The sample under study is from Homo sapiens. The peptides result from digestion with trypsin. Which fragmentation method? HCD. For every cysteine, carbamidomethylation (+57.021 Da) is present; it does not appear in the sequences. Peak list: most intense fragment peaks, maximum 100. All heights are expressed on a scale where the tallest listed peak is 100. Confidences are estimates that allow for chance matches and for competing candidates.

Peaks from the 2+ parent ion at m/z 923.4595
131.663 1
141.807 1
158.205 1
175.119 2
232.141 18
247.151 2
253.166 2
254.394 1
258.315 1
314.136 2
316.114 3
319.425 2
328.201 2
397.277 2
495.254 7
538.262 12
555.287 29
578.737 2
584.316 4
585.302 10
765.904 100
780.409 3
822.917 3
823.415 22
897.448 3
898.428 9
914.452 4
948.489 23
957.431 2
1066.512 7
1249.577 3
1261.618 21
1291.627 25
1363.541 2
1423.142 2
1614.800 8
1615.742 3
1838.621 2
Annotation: 175.12 y(1) +R | 232.14 y(2) +G | 555.29 y(5) +PPE | 948.49 y(9) | 1261.62 y(12) +PSE | 765.90 y(14)²⁺ +LR | 823.42 y(15)²⁺ +N(deam) | 316.11 b(3) +AEN(deam) | 585.30 b(5) +LR | 898.43 b(8) +PSE | 1066.51 b(10) +PA | 1291.63 b(12) +PQ | 538.26 y(5)-NH3 | 914.45 prec-H2O²⁺ | 314.14 internal-PSE
Interpretation: AEN(deam)LRPSEPAPQPPEGR - 0.99
Mass error: +1.5 ppm
Bond coverage: 8 of 16
Measured neutral mass: 1844.904 Da